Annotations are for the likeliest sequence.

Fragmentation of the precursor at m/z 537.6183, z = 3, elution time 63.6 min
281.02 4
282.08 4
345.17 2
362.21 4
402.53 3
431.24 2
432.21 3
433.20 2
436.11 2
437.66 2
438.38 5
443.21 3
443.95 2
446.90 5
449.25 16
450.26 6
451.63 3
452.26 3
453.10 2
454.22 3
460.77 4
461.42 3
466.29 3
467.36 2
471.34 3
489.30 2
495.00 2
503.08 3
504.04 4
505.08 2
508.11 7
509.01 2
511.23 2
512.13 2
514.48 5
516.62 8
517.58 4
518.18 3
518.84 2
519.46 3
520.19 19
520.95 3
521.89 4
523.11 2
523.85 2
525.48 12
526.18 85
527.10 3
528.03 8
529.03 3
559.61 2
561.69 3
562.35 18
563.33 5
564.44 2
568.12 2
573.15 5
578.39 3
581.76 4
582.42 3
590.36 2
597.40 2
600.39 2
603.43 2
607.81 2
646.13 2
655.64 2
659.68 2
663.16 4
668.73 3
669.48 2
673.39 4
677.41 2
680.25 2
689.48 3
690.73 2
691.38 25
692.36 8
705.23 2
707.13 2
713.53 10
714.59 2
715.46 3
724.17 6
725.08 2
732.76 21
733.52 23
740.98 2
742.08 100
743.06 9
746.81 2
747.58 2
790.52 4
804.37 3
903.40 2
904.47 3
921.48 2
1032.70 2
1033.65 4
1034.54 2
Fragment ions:
362.21,y3+ +SQK
449.25,y4+ +S
562.35,y5+ +I
691.38,y6+ +E
790.52,y7+ +V
904.47,y8+ +N
713.53,y12++
742.08,y13++ +G
578.39,b5+
460.77,b8++ +ENV
525.48,b9++ +E
673.39,y6-H2O+
732.76,b13++ or y13-H2O++
563.33,y5+ M+1
692.36,y6+ M+1
Top hit: KGTYKENVEISSQK (confidence 99%)
Modifications: none
Molecular formula: C69H115N19O25
Calculated monoisotopic mass: 1609.8312 Da
Explained intensity: 39%
Bonds covered: 9 of 13
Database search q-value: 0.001
Stretches of unproven order: T3-K5, S12-K14

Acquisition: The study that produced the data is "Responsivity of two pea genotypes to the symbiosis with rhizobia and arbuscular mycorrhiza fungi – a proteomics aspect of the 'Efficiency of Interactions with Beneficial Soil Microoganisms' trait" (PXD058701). Sample origin: Lathyrus oleraceus. The study compares root proteome responses of a highly symbiotically responsive pea genotype (k-8274) and a low-responsive genotype (k-3358) grown in non-sterile soil. Plants were left uninoculated, given mineral nitrogen, inoculated with rhizobia, or co-inoculated with rhizobia and arbuscular mycorrhizal fungi, and roots were harvested after four weeks. This deposit holds only a subset of runs (control and rhizobia plus AMF). Digestion of the proteins employed trypsin. These are CID spectra acquired on LTQ Orbitrap. Expect fragment mass errors of up to 0.5 m/z.